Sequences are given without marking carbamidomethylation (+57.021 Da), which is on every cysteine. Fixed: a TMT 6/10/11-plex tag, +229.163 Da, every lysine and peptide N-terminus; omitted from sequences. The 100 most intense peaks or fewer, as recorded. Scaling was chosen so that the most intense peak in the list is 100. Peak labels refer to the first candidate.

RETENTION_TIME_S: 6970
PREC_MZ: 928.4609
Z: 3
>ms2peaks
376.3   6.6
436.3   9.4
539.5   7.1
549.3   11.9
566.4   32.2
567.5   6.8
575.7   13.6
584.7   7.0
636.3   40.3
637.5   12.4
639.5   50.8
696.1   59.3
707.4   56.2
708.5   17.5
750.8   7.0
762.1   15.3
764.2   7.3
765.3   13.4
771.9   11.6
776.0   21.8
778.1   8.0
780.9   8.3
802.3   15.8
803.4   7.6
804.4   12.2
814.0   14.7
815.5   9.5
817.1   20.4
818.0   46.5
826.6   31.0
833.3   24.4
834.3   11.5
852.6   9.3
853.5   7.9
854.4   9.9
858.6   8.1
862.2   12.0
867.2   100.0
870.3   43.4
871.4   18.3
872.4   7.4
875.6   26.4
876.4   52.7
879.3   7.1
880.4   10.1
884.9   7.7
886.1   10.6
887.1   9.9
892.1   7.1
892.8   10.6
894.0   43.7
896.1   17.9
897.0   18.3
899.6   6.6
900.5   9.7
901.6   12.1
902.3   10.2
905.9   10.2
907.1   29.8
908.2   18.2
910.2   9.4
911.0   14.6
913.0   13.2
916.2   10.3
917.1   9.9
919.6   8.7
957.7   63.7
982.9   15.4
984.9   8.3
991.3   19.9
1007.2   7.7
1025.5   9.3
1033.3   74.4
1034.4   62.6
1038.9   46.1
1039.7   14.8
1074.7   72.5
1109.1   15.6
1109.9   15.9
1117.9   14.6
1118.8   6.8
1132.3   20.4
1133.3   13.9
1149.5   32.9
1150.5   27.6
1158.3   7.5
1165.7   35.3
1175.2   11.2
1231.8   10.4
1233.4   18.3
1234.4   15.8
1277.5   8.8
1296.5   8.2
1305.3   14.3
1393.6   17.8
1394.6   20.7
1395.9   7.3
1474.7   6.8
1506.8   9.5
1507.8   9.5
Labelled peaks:
- 436.3: y3
- 549.3: y4
- 566.4: b3
- 567.5: b3 isotope
- 636.3: y5
- 637.5: y5 isotope
- 639.5: b10++
- 696.1: b11++
- 707.4: y6
- 708.5: y6 isotope
- 764.2: b5
- 776.0: b12++
- 818.0: y13++
- 826.6: b13++
- 870.3: y7
- 871.4: y7 isotope
- 957.7: b15++
- 1033.3: y8
- 1038.9: b16++
- 1074.7: b17++
- 1117.9: b18++
- 1149.5: b9
- 1150.5: b9 isotope
- 1165.7: b19-H2O++
- 1231.8: b20++
- 1277.5: b10
- 1305.3: b21++
- 1393.6: y11
- 1506.8: y12
- 1507.8: y12 isotope
First choice: HAQPTCPGAQLCTVYYASLNFR [99%]
Precursor error: +3.1 ppm; Share of listed intensity explained: 46%; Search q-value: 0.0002; Order taken from the database: H1-Q3, P4-T5, C6-A9

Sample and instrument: The sample was prepared from Homo sapiens. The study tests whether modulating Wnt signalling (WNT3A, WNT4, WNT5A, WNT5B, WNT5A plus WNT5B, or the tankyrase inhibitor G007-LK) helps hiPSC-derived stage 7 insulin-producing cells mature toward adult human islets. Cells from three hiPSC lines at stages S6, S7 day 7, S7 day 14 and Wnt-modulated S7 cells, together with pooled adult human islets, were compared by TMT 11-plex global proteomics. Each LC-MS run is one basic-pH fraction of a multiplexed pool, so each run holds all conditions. Recorded for this sample: run type: fraction series; material: hiPSC-derived pancreatic endocrine cells and adult pancreatic islets (mixed in TMT pool); extract: basic pH reversed-phase peptide fraction. The protease here was trypsin. The peptide ions were fragmented by CID; the mass spectrometer was Orbitrap Fusion. Fragment masses are of low resolution, good to about 0.5 m/z.